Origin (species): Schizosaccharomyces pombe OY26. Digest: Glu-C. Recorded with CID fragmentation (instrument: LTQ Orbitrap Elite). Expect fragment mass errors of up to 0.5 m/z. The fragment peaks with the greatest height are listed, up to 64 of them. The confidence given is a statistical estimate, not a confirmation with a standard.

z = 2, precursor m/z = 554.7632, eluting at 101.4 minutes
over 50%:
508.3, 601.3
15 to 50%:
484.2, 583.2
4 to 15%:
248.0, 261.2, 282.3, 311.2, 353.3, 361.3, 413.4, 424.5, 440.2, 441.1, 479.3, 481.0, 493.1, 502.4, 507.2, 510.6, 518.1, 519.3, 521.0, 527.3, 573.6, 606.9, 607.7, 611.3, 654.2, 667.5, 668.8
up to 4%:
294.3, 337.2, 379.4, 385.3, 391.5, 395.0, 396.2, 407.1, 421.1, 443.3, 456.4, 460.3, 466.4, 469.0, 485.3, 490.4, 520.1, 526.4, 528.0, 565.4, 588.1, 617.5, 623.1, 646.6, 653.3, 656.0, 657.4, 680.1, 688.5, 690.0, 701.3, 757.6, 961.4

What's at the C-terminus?
Glutamate, symbol E.

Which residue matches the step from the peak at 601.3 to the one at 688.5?
It works out to 87.2, which fits serine (S) (residue mass 87.0).

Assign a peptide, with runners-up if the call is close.
SVDSLVSC[Carbamidomethyl]LE
Match confidence: 99%
Not ruled out: none in contention

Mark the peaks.
y(4) (508.3), b(6) (601.3), b(6)-H2O (583.2), b(5)-H2O (484.2), a(4) (361.3), y(2) (261.2), b(5) (502.4), b(9) (961.4), b(7) (688.5), y(3) (421.1), b(5)-H2O+i (485.3)